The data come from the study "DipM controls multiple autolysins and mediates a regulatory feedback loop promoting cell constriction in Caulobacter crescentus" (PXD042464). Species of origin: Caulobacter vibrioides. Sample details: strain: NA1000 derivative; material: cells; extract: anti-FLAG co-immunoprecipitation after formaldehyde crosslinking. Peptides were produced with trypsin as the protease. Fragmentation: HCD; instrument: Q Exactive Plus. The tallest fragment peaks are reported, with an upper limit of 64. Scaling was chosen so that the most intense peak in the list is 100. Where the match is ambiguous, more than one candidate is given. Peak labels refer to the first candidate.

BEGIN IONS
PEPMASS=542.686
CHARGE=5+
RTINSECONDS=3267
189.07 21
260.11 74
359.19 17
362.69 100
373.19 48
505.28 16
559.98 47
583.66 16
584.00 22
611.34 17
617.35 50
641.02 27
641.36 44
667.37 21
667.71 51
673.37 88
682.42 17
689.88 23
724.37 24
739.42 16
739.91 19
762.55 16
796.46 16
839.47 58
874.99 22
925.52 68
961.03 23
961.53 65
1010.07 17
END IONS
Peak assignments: y6 = 724.37 | y6++ = 362.69 | y12++ = 689.88 | y13++ = 739.42 | y15++ = 839.47 | y15+++ = 559.98 | y16++ = 874.99 | y16+++ = 583.66 | y17++ = 925.52 | y17+++ = 617.35 | y18++ = 961.03 | y18+++ = 641.02 | y19+++ = 673.37 | b2 = 189.07 | internal MQ = 260.11 | internal MQL = 373.19 | y16+++ iso1 = 584.00 | y18+++ iso1 = 641.36 | y13++ iso1 = 739.91
Match: GMMQLMPATASLVARKLGEPHSIDR (prob. 90%)
PTMs: none | Calculated mass: 2708.3924 Da | Species: Caulobacter vibrioides | Order taken from the database: G1-M2, M3-M6, S11-L12, A14-E19, P20-R25